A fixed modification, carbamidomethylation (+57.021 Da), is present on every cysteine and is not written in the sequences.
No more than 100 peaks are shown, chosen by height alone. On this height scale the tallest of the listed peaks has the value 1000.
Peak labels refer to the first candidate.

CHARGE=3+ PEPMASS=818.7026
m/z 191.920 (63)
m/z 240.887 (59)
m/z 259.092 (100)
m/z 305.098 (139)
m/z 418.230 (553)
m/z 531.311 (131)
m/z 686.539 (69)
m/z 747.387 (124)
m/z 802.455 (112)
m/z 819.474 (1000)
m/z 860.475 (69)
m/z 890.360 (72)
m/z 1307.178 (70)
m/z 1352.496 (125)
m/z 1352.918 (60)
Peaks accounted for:
* 418.23 = y4
* 531.31 = y5 +I
* 747.39 = y7 +TD
* 860.48 = y8 +L
* 890.36 = b8
* 259.09 = int EE
Best candidate: MPQESTTDM(ox)AEEEVLTDIPSSK (0.40); alternatively M(ox)PQESTTDMAEEEVLTDIPSSK (0.20)
Same sequence; the site is what is uncertain.
Observed mass: 2453.086 Da

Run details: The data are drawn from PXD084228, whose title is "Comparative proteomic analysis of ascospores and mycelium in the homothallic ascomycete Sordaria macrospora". Taxon: Sordaria macrospora. Experimental condition: genotype: wild type; medium: SWG medium. The peptides come from proteins digested with trypsin. MS2 spectra: HCD, acquired on Q Exactive HF.